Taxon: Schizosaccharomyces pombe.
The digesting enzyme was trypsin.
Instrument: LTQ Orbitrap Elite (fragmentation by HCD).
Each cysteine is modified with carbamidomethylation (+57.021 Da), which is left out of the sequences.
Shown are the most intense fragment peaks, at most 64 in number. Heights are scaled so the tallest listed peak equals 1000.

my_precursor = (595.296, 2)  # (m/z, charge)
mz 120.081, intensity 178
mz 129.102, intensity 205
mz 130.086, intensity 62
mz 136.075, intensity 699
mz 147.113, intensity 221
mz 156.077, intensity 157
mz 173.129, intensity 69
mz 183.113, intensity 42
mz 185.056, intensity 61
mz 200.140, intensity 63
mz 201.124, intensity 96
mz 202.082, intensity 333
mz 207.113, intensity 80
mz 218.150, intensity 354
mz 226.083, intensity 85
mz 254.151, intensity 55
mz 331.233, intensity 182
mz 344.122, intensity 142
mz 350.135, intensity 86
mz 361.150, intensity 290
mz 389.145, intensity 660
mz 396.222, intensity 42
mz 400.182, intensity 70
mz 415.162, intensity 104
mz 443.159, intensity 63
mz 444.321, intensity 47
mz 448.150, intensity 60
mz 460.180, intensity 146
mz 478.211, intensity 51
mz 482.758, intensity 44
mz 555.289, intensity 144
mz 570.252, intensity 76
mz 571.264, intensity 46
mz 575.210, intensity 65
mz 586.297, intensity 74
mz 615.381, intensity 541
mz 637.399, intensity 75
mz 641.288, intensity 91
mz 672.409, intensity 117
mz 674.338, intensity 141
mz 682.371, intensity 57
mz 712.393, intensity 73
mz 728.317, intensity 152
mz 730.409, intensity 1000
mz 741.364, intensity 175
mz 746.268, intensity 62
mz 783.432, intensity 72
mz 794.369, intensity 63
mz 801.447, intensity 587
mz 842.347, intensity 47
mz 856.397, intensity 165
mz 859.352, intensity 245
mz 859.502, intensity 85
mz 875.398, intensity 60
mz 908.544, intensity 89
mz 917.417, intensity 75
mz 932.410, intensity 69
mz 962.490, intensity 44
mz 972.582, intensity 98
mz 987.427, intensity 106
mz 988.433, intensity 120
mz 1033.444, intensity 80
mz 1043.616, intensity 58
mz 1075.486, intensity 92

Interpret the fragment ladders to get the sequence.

In neutral form, the 2+ precursor at m/z 595.296 has a mass of 1188.577 Da.

y series from the C-terminal end, starting value H2O + H+ (19.018):
y1 147.113: +128.095 = K
y2 218.150: +71.037 = A
y3 331.233: +113.083 = L/I
y4 444.321: +113.088 = L/I
y6 615.381: +171.060 = a gap that could be G + N
y7 730.409: +115.028 = D
y8 801.447: +71.038 = A
Last y ion to whole peptide (MH+): 388.14 = residues not identified by this step

b ions in order from the N-terminus, measured from a proton (1.007):
b? 226.083: +225.076 = residues not identified by this step
b? 389.145: +163.062 = Y
b? 460.180: +71.035 = A
b? 575.210: +115.030 = D
b? 746.268: +171.058 = a gap that could be G + N
b? 859.352: +113.084 = L/I
Step from the final b ion to the whole peptide (MH+ - H2O): 312.22 = possibly R + R

Result: [225.076 Da]YAD[171.058 Da]LLAK, incomplete where a mass is shown. L = Leu or Ile.

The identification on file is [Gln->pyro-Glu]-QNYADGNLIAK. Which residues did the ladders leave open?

- [Gln->pyro-Glu]-QN: calculated 225.075, observed 225.076
- GN: calculated 171.064, observed 171.058
Whole peptide: calculated 1188.578 Da, measured 1188.577.

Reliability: 99%
Peak annotations: 147.11 y1 +K, 218.15 y2 +A, 331.23 y3 +I, 444.32 y4 +L, 615.38 y6 +GN, 730.41 y7 +D, 801.45 y8 +A, 482.76 y9^2+ +Y, 226.08 b2 +[Gln->pyro-Glu]-QN, 389.15 b3 +Y, 460.18 b4 +A, 575.21 b5 +D, 746.27 b7 +GN, 859.35 b8 +L, 129.10 y1-H2O, 130.09 y1-NH3, 200.14 y2-H2O, 201.12 y2-NH3, 712.39 y7-H2O, 783.43 y8-H2O, 443.16 b4-NH3, 361.15 a3, 350.14 internal-YAD, 400.18 internal-DGNL, 136.08 imm Y